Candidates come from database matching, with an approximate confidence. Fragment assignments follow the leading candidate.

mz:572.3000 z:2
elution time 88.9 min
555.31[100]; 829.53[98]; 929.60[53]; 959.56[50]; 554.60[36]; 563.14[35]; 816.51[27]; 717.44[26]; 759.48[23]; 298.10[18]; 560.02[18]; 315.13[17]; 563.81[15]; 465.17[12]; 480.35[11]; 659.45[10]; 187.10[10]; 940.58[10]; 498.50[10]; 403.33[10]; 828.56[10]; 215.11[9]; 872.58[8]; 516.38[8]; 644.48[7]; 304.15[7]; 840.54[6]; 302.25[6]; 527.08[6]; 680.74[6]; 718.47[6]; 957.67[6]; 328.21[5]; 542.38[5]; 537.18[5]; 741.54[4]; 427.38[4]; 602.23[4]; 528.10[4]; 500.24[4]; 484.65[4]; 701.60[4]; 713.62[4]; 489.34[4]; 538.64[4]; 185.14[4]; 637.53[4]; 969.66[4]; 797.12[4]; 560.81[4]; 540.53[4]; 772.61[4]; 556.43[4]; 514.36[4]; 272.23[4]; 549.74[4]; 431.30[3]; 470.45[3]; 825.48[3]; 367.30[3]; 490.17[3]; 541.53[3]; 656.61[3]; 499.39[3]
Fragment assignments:
ion	m/z
b(2)-NH3	298.10
y(2)	302.25
b(2)	315.13
y(3)	431.30
y(4)-H2O	542.38
y(4)	560.02
prec-H2O^2+	563.14
y(5)	659.45
y(6)	772.61
b(7)-NH3	825.48
y(7)	829.53
y(8)-NH3	940.58
y(8)	957.67
Top hit: WQGLVEEFK[+8.0142] (prob. 0.99)
Mods: a heavy SILAC label on K9 | Elemental formula: C48[13C]6H78N10[15N]2O15 | Calculated monoisotopic mass: 1142.5852 Da | Share of listed intensity explained: 29% | Bond coverage: 7 of 8 | Protein match: Threonine synthase (thrC, A0A0H3KG89) | Protein positions: 4-12 | Precursor neutral mass: 1142.585 Da

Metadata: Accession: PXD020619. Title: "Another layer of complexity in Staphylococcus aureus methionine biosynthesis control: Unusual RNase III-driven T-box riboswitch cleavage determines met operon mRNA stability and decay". This one is from Staphylococcus aureus subsp. aureus str. Newman. Proteins were cut into peptides with trypsin. Fragmented by CID. Fragment tolerance: 0.5 m/z.